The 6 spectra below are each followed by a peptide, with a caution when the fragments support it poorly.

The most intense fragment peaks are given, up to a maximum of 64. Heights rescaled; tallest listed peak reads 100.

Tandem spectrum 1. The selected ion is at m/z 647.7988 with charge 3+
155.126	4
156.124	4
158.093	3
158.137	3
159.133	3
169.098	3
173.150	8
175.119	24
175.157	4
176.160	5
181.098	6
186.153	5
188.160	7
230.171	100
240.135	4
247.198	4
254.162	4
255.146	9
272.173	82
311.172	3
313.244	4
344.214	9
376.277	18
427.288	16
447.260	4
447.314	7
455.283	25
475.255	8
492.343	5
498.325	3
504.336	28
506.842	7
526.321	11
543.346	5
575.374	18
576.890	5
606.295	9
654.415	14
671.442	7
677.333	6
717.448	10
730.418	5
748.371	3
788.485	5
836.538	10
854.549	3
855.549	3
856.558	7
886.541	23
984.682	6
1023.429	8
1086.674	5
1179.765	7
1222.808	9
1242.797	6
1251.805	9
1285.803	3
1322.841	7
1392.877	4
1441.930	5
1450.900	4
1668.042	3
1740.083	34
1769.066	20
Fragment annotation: nothing assigned
Suggested sequence: no confident match

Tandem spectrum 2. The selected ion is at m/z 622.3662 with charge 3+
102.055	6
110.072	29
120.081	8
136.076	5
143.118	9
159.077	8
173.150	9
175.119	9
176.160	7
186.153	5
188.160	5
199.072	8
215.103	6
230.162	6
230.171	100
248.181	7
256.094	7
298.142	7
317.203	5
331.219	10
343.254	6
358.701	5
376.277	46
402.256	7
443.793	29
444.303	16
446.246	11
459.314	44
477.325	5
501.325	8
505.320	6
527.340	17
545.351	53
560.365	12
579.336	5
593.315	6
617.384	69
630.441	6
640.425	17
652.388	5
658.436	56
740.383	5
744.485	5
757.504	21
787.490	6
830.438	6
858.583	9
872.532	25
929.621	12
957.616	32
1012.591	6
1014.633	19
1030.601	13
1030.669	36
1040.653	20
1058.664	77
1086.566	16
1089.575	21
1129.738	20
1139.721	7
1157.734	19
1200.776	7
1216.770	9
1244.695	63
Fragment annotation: nothing assigned
Suggested sequence: no confident match

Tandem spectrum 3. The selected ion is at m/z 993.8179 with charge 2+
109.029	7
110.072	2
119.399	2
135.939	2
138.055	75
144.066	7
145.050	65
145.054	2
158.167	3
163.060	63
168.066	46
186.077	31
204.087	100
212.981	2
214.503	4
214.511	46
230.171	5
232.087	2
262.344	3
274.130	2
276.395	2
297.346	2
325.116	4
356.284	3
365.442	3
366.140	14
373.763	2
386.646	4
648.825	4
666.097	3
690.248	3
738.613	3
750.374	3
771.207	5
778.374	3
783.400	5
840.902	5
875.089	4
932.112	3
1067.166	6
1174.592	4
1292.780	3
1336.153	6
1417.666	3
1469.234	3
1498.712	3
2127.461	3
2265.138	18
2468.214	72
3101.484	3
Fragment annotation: nothing assigned
Suggested sequence: not identified

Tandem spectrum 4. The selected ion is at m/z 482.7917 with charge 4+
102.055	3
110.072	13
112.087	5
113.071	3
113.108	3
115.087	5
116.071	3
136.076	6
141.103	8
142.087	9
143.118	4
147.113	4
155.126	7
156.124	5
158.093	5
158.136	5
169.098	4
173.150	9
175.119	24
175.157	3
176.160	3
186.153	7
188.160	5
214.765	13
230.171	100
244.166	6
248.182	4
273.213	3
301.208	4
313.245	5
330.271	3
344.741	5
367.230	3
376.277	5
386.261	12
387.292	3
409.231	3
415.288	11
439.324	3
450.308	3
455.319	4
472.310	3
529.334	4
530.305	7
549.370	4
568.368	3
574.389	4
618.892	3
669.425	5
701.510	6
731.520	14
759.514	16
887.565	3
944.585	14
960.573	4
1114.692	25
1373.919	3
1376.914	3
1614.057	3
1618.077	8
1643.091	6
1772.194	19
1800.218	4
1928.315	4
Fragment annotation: nothing assigned
Suggested sequence: none found

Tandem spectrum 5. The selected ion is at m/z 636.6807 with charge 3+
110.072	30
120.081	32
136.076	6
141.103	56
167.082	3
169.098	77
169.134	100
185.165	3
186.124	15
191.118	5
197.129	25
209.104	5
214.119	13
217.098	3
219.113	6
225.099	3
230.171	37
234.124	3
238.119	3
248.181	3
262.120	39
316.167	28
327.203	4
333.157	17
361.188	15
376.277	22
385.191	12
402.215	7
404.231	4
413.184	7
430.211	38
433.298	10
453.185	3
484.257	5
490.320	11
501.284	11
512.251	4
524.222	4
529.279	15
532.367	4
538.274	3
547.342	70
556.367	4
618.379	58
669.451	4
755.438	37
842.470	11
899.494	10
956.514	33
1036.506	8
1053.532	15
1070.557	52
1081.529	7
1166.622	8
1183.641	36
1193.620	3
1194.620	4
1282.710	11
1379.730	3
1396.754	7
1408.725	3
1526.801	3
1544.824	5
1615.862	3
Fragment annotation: nothing assigned
Suggested sequence: none found

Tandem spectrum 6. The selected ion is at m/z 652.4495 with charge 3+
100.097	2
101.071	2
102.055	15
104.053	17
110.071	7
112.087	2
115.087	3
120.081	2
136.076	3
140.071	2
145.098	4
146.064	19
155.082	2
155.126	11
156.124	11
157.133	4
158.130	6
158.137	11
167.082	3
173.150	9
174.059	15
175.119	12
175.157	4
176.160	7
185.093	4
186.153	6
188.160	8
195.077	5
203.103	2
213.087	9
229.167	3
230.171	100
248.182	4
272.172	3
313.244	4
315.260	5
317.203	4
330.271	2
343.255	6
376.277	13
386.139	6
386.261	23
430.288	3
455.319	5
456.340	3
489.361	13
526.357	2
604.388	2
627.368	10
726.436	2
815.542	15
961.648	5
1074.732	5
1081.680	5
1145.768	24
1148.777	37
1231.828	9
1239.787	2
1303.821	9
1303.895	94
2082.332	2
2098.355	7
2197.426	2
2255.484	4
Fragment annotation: nothing assigned
Suggested sequence: none found

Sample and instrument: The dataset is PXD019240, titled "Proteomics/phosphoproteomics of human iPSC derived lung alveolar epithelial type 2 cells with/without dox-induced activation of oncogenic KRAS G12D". Material from Homo sapiens was analysed. The sample was digested using trypsin. The spectra were recorded on Q Exactive HF-X. Peaks come from MaxQuant's processed lists, in which most multiply charged fragments are given as 1+.